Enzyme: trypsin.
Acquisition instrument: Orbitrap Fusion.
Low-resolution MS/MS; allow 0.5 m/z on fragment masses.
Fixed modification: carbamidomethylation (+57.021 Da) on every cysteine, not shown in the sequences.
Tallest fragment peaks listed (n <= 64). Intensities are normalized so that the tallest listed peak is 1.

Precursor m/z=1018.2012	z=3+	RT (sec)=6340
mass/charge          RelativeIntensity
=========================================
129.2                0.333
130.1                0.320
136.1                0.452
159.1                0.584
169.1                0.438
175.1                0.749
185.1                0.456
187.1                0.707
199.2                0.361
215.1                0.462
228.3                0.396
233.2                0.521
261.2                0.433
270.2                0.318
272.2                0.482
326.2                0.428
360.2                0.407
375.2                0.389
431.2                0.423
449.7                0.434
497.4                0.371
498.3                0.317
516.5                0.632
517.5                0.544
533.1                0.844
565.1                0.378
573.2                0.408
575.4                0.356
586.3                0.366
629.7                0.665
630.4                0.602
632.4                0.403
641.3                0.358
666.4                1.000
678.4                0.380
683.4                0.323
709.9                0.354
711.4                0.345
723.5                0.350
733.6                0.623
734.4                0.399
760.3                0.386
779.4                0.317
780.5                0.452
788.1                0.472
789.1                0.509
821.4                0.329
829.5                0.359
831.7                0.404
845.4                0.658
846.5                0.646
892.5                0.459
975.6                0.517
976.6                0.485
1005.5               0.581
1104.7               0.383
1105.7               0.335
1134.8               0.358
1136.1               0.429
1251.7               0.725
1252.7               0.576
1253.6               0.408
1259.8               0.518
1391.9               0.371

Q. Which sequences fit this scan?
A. LPGNDHHFLINPYGLLFEEITASSLVR (prob. 0.99)

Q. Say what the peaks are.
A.
- imm. Y, 136.1
- y1, 175.1
- b5, 497.4
- b9^2, 516.5
- y6, 632.4
- b12^2, 678.4
- y7, 733.6
- y8, 846.5
- y9, 975.6
- y10, 1104.7
- y10 M+1, 1105.7
- y11, 1251.7
- y11 M+1, 1252.7

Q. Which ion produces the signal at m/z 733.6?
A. m/z 733.6 corresponds to y7, i.e. the last 7 residues (TASSLVR), charge 1+.